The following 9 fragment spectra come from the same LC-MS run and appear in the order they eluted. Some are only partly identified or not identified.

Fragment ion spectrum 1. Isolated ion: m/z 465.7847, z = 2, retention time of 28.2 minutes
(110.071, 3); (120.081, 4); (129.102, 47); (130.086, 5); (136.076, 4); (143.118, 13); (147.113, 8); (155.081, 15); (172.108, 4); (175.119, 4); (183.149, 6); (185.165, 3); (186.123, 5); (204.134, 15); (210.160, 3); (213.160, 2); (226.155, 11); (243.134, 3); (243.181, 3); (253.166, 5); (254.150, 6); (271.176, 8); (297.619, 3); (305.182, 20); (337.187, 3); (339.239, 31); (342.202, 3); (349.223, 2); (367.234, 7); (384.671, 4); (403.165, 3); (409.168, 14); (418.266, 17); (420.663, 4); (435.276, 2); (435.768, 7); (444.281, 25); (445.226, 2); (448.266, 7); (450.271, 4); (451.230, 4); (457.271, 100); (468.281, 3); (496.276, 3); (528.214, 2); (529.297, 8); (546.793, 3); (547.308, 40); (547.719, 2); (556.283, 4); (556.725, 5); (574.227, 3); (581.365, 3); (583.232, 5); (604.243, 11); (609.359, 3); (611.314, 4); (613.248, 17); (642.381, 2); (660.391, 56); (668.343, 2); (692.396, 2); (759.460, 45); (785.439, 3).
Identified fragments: {"147.113": "y1", "204.134": "y2", "305.182": "y3", "418.266": "y4", "547.308": "y5", "660.391": "y6", "759.460": "y7", "172.108": "b1", "271.176": "b2", "129.102": "y1-H2O", "130.086": "y1-NH3", "186.123": "y2-H2O", "529.297": "y5-H2O", "642.381": "y6-H2O", "253.166": "b2-H2O", "254.150": "b2-NH3", "367.234": "b3-NH3", "496.276": "b4-NH3", "609.359": "b5-NH3", "243.181": "a2", "457.271": "p-NH3^2+", "185.165": "int(VL-CO)", "213.160": "int(VL)", "243.134": "int(LE)", "342.202": "int(VLE)"}
Peptide matches:
#1 (carb)-KVLELTGK [0.90]
Monoisotopic mass: 929.5546 Da
Bonds covered: 7 of 7
From protein: Glutamine amidotransferase-like class 1 domain-containing protein 3, mitochondrial (GATD3, P0DPI2)
Neutral mass: 929.555 Da

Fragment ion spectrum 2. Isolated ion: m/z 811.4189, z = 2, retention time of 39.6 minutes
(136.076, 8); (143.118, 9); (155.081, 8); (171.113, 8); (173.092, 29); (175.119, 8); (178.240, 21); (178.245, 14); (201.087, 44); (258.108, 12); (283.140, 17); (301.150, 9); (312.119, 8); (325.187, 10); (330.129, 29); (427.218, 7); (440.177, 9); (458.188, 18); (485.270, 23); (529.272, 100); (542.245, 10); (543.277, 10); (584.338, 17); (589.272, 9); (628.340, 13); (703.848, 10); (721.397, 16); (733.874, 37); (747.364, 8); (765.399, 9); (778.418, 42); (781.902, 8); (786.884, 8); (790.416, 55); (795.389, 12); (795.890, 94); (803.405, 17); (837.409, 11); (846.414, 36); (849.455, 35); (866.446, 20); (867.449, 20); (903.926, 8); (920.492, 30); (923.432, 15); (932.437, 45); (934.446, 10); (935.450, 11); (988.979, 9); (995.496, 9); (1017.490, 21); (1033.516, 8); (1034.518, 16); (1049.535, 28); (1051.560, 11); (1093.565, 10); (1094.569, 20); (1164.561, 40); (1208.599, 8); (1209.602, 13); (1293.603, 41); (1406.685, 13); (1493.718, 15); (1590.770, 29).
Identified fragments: {"529.272": "y6", "628.340": "y7", "765.399": "y8", "866.446": "y9", "1208.599": "y12", "301.150": "b3", "1093.565": "b10", "283.140": "b3-H2O", "867.449": "y9 iso1"}
Peptide matches:
#1 (carb)-IGSLDNITHVPGGGNK [0.25]
Neutral mass: 1620.823 Da

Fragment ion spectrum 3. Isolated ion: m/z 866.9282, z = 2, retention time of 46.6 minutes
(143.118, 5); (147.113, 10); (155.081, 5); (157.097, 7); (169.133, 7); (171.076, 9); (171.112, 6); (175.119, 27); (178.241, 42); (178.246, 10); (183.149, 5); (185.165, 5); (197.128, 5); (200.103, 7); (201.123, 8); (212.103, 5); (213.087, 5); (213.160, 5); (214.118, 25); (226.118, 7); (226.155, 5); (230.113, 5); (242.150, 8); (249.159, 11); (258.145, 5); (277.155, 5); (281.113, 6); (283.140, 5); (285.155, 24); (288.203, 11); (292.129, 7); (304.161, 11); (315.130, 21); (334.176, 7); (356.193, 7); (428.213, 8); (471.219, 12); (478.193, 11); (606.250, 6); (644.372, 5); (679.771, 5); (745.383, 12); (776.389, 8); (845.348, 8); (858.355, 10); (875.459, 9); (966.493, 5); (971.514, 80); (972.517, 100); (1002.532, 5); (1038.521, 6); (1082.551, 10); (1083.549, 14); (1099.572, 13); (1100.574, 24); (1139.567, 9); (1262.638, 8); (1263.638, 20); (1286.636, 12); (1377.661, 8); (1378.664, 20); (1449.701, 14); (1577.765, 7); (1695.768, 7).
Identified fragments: {"175.119": "y1", "288.203": "y2", "644.372": "y5", "971.514": "y8", "1099.572": "y9", "1262.638": "y10", "1377.661": "y11", "157.097": "b1", "214.118": "b2", "285.155": "b3", "356.193": "b4", "471.219": "b5", "1082.551": "y9-NH3", "200.103": "int(GAA)", "315.130": "int(GAAD)", "478.193": "int(ADYQ)", "1083.549": "y9-NH3 iso1"}
Peptide matches:
#1 (carb)-IGAADYQPTEQDILR [0.85]
Monoisotopic mass: 1731.8428 Da
Bonds covered: 10 of 14
From protein: Guanine nucleotide-binding protein G(o) subunit alpha (GNAO1, P09471)
Neutral mass: 1731.842 Da

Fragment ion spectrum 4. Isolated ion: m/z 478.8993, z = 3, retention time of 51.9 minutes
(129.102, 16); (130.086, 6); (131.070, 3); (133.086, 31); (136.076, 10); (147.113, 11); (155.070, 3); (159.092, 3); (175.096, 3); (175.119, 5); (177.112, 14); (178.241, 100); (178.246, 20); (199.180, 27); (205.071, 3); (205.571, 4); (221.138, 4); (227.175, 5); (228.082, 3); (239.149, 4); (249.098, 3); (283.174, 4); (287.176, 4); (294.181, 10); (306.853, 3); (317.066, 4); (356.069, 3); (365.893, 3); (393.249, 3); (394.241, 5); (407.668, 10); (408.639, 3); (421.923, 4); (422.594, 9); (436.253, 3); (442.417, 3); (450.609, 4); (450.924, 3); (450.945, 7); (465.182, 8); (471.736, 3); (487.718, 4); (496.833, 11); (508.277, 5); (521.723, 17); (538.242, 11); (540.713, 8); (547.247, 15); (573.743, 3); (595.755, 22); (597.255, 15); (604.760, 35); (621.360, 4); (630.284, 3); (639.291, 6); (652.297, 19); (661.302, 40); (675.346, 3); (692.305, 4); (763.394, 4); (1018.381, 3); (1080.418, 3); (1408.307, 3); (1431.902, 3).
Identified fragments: {"147.113": "y1", "294.181": "y2", "393.249": "y3", "508.277": "y4", "621.360": "y5", "547.247": "y9^2+", "604.760": "y10^2+", "661.302": "y11^2+", "227.175": "b2", "129.102": "y1-H2O", "130.086": "y1-NH3", "487.718": "y8-H2O^2+", "538.242": "y9-H2O^2+", "595.755": "y10-H2O^2+", "652.297": "y11-H2O^2+", "199.180": "a2"}
Peptide matches:
#1 LLDTAFDLDVFK and a calcium ion in place of two protons (+37.947 Da), position not fixed by the fragments [0.90]
From protein: 2-oxoglutarate dehydrogenase complex component E1 (OGDH, Q02218)
Neutral mass: 1433.676 Da

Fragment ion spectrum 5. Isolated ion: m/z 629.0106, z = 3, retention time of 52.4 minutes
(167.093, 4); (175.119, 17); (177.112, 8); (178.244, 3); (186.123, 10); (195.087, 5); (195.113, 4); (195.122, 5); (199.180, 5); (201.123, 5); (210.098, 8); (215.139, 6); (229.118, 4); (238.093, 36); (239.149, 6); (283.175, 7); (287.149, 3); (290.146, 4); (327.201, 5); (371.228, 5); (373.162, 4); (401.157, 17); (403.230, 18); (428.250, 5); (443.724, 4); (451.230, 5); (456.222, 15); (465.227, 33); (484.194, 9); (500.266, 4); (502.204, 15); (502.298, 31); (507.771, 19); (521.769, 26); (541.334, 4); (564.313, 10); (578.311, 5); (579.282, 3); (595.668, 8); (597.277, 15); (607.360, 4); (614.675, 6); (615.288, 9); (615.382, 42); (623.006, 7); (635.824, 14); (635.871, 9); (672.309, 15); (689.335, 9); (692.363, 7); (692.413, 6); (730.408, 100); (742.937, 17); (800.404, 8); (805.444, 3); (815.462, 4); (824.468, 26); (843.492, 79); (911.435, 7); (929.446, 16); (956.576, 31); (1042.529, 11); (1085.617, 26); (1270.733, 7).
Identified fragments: {"175.119": "y1", "290.146": "y2", "403.230": "y3", "502.298": "y4", "615.382": "y5", "730.408": "y6", "843.492": "y7", "956.576": "y8", "1085.617": "y9", "607.360": "y10^2+", "1270.733": "y11", "635.871": "y11^2+", "692.413": "y12^2+", "742.937": "y13^2+", "824.468": "y14^2+", "595.668": "y15^3+", "238.093": "b2", "401.157": "b3", "502.204": "b4", "615.288": "b5", "672.309": "b6", "800.404": "b7", "929.446": "b8", "465.227": "b8^2+", "1042.529": "b9", "521.769": "b9^2+", "578.311": "b10^2+", "635.824": "b11^2+", "692.363": "b12^2+", "815.462": "y14-H2O^2+", "484.194": "b4-H2O", "597.277": "b5-H2O", "911.435": "b8-H2O", "456.222": "b8-H2O^2+", "210.098": "a2", "373.162": "a3", "623.006": "p-H2O^3+", "186.123": "int(GK)", "201.123": "int(ID-CO)", "215.139": "int(TI)", "229.118": "int(ID)", "371.228": "int(KEI)", "428.250": "int(IGKE)"}
Peptide matches:
#1 (carb)-GHYTIGKEIIDLVLDR [0.90]
Monoisotopic mass: 1884.0105 Da
Bonds covered: 15 of 15
Neutral mass: 1884.010 Da

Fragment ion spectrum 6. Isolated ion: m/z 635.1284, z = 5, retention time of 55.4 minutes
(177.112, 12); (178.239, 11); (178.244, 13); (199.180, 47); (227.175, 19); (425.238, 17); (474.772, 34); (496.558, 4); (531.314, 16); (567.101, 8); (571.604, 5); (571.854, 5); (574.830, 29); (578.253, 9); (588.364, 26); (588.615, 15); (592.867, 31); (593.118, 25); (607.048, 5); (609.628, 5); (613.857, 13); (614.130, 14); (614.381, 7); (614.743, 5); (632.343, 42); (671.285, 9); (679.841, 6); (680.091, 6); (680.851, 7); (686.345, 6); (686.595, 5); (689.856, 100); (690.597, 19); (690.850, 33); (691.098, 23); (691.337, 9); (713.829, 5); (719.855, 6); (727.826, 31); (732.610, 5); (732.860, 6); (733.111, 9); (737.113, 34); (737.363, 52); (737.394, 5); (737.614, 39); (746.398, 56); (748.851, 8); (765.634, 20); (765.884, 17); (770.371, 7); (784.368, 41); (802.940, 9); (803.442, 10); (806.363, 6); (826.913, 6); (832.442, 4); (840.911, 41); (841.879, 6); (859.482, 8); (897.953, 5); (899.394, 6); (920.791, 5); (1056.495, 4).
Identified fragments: {"425.238": "y7^2+", "474.772": "y8^2+", "531.314": "y9^2+", "574.830": "y10^2+", "632.343": "y11^2+", "689.856": "y12^2+", "746.398": "y13^2+", "802.940": "y14^2+", "859.482": "y15^2+", "227.175": "b2", "727.826": "b14^2+", "784.368": "b15^2+", "840.911": "b16^2+", "832.442": "y7-NH3", "680.851": "y12-H2O^2+", "737.394": "y13-H2O^2+", "199.180": "a2", "803.442": "y14^2+ iso1"}
Peptide matches:
#1 LLADPTGAFGKETDLLLDDSLVSIFGNRR with a potassium ion in place of a proton (+37.956 Da); the site is not settled [0.40]
Neutral mass: 3170.606 Da

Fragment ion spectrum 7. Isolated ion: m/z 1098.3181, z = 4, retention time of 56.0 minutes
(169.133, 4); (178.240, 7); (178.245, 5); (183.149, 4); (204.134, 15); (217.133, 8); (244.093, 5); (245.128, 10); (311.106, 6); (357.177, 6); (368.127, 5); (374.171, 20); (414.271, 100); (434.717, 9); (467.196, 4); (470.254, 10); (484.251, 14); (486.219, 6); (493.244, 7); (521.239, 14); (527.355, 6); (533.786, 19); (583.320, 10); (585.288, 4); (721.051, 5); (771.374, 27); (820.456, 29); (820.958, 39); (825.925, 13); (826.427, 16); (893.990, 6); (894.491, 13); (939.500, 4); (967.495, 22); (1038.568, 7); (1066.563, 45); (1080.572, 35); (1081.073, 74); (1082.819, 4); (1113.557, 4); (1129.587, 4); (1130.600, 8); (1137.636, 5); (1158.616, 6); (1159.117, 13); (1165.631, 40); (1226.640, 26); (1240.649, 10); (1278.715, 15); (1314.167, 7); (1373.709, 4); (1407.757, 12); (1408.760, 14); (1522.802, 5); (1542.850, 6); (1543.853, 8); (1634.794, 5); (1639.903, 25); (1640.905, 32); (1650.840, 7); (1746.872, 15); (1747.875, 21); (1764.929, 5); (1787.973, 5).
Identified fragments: {"204.134": "y2", "414.271": "y4", "527.355": "y5", "1542.850": "y14", "1639.903": "y15", "820.456": "y15^2+", "893.990": "y16^2+", "1080.572": "y19^2+", "1158.616": "y21^2+", "771.374": "b7", "434.717": "b8^2+", "967.495": "b9", "484.251": "b9^2+", "1066.563": "b10", "533.786": "b10^2+", "1165.631": "b11", "583.320": "b11^2+", "1278.715": "b12", "1407.757": "b13", "1650.840": "b15", "825.925": "b15^2+", "939.500": "a9", "1038.568": "a10", "1137.636": "a11", "217.133": "int(PF-CO)", "244.093": "int(EN)", "245.128": "int(PF)", "311.106": "int(M(ox)Y)", "357.177": "int(LEN)", "368.127": "int(M(ox)YG)", "374.171": "int(PFE)", "467.196": "int(M(ox)YGV)", "486.219": "int(LENE)", "521.239": "int(PFEF)", "820.958": "y15^2+ iso1", "826.427": "b15^2+ iso1", "894.491": "y16^2+ iso1", "1081.073": "y19^2+ iso1", "1159.117": "y21^2+ iso1", "1408.760": "b13 iso1", "1543.853": "y14 iso1", "1640.905": "y15 iso1"}
Peptide matches:
#1 SAIRDNNPVVVLENELM(ox)YGVPFEFPPEAQSKDFLIPIGK at M+1 [0.90]
Monoisotopic mass: 4388.2403 Da
Bonds covered: 16 of 38
From protein: Pyruvate dehydrogenase E1 component subunit beta, mitochondrial (PDHB, P11177)
Neutral mass: 4389.243 Da (M+1 peak)

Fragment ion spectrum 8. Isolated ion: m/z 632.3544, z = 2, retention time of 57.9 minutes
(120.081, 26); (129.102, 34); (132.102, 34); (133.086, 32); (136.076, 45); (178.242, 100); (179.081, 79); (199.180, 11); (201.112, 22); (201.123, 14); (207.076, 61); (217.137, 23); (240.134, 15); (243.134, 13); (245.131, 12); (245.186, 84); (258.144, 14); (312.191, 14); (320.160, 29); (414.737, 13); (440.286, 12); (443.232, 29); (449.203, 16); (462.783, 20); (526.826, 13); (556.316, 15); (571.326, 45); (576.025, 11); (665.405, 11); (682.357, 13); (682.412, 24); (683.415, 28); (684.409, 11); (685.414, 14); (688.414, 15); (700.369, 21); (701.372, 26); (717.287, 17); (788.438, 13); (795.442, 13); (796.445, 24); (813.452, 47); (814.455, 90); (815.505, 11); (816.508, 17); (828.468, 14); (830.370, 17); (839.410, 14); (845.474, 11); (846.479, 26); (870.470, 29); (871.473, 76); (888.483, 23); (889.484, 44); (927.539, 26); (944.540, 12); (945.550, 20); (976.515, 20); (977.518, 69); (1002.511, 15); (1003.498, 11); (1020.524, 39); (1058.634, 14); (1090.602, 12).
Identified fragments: {"132.102": "y1", "245.186": "y2", "815.505": "y7", "944.540": "y8", "207.076": "b1", "320.160": "b2", "449.203": "b3", "888.483": "b7", "870.470": "b7-H2O", "179.081": "a1", "312.191": "int(PIT)", "440.286": "int(KPIT)", "443.232": "int(PITM)", "556.316": "int(PITML)", "136.076": "imm Y"}
Peptide matches:
#1 (carb)-YLEKPITMLL [0.90]
Monoisotopic mass: 1262.6944 Da
Bonds covered: 6 of 9
From protein: Dihydrolipoyllysine-residue acetyltransferase component of pyruvate dehydrogenase complex, mitochondrial (DLAT, P10515)
Neutral mass: 1262.694 Da

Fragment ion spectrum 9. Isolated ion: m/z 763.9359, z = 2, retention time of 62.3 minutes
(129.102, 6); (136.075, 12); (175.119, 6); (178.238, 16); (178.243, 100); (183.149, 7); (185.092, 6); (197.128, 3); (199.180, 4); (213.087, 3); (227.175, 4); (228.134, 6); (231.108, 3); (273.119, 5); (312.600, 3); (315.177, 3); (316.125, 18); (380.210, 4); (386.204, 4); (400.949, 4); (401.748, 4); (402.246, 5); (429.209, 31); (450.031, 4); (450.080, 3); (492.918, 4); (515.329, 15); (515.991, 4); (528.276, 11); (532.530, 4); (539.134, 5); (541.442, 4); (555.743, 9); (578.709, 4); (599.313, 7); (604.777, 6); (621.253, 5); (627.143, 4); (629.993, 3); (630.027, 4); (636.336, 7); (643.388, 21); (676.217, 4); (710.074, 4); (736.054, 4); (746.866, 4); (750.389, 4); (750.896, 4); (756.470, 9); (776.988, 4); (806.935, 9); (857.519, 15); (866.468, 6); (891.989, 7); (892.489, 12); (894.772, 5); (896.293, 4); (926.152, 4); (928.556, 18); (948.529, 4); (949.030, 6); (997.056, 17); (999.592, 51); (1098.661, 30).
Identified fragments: {"175.119": "y1", "402.246": "y3", "515.329": "y4", "643.388": "y6", "756.470": "y7", "857.519": "y8", "928.556": "y9", "999.592": "y10", "1098.661": "y11", "316.125": "b3", "429.209": "b4", "528.276": "b5", "599.313": "b6", "866.468": "b9-H2O", "199.180": "int(IL-CO)", "227.175": "int(IL)", "228.134": "int(NL)"}
Peptide matches:
#1 (carb)-SANLVAATLGAILNR [0.85]
Monoisotopic mass: 1525.8576 Da
Bonds covered: 10 of 14
From protein: Hexokinase-1 (HK1, P19367)
Neutral mass: 1525.857 Da

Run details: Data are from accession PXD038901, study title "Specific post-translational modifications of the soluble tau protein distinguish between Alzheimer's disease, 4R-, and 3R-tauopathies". The sample originates from Homo sapiens. Experimental condition: material: post mortem brain cortex. Protein digestion was performed with trypsin. Spectra from Orbitrap Fusion Lumos, fragmentation method HCD.